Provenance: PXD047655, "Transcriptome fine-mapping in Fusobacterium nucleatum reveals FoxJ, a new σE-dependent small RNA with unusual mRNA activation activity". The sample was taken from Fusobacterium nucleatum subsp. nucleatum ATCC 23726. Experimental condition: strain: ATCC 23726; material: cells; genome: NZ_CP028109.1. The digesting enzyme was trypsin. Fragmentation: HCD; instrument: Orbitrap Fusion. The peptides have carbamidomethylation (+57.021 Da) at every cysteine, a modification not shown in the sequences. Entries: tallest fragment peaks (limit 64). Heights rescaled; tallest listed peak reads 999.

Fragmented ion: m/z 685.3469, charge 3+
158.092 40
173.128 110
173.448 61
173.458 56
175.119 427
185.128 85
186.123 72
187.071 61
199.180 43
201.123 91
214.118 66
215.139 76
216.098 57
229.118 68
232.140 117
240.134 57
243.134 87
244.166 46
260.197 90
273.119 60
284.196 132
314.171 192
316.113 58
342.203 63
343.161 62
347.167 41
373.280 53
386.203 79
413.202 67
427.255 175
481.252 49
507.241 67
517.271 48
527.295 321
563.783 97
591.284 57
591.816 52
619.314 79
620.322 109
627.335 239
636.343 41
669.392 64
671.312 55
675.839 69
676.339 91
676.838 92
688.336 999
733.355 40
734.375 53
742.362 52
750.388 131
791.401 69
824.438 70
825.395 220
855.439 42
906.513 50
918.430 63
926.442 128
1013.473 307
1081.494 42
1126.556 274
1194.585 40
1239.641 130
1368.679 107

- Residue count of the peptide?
  Residues: 19.

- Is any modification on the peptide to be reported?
  None.

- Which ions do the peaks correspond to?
  158.092: y1-NH3
173.128: a2
175.119: y1
186.123: NV-CO internal
201.123: b2
214.118: NV internal
215.139: EI-CO internal
216.098: SQ internal
229.118: VE internal
240.134: b3-H2O
243.134: EI internal
273.119: GSQ internal
342.203: VEI internal
343.161: NVE internal
413.202: y7++
507.241: y9++
563.783: y10++
591.284: y5
620.322: y11++
671.312: y6-NH3
675.839: y12-H2O++
676.339: y12-NH3++
676.838: y12-NH3++ isotope
688.336: y6
734.375: y13++
791.401: y14++
825.395: y7
926.442: y8
1013.473: y9
1126.556: y10
1239.641: y11
1368.679: y12

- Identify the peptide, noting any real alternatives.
  1) LSGSQNVEILSTHPSSQNR - 99%

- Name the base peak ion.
  m/z: 688.336 | Ion: y6 | Description: the last 6 residues (PSSQNR), charge 1+

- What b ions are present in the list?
  b2.

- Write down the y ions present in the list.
  y1, y5, y6, y7, y8, y9, y10, y11, y12, y13 and y14.

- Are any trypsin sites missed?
  None.